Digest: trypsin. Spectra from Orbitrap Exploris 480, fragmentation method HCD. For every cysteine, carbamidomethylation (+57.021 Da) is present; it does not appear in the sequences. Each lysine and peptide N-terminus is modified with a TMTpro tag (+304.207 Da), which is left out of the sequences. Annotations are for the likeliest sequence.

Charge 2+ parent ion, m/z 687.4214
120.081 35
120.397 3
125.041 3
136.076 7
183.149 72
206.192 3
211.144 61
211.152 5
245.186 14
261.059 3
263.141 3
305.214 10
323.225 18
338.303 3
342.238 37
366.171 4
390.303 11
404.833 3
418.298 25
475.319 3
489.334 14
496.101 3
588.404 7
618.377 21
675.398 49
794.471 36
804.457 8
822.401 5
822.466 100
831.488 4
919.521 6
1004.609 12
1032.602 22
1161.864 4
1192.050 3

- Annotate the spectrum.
  - 245.186: y2
- 342.238: y3
- 418.298: b1
- 489.334: b2
- 618.377: b3
- 675.398: b4
- 822.466: b5
- 919.521: b6
- 1032.602: b7
- 804.457: b5-H2O
- 390.303: a1
- 794.471: a5
- 1004.609: a7
- 183.149: int(PL-CO)
- 211.144: int(PL)
- 120.081: imm F
- 305.214: intact tag

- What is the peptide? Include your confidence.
  LAEGFPLPLL
Assignment confidence: very high, 99%